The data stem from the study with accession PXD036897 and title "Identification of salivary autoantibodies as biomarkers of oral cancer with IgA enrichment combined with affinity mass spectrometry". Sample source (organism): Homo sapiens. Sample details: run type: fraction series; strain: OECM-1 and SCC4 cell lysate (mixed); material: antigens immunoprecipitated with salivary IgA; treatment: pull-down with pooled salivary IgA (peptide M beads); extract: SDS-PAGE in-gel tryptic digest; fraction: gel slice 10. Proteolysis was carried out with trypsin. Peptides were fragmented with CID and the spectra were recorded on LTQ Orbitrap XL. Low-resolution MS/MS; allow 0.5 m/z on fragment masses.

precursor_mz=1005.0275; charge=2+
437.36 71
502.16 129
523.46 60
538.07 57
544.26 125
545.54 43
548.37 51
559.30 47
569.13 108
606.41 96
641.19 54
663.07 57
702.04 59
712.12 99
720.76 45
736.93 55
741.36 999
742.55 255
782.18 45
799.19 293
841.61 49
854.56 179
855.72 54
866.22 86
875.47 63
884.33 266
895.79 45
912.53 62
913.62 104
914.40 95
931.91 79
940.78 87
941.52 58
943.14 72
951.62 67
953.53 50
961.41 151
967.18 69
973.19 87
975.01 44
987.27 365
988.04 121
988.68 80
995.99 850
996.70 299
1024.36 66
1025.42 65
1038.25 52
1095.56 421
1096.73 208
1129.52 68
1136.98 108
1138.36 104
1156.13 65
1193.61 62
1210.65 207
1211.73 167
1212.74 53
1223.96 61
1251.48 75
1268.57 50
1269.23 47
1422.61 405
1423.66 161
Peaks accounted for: 548.37 (y10^2); 559.30 (a5); 569.13 (b5-H2O); 712.12 (y13^2); 741.36 (y6); 742.55 (y6 iso1); 799.19 (b7); 854.56 (y7); 855.72 (y7 iso1); 884.33 (y16^2); 940.78 (y17^2); 953.53 (y8); 995.99 (prec-H2O^2); 1038.25 (b10-H2O); 1095.56 (y10); 1096.73 (y10 iso1); 1193.61 (y11-NH3); 1210.65 (y11); 1211.73 (y11 iso1); 1268.57 (b12); 1422.61 (y13); 1423.66 (y13 iso1)
Candidate peptides:
1. ELGIC[+71.0371]PDDAAVIPIKNNR [0.70]
Measured neutral mass: 2008.040 Da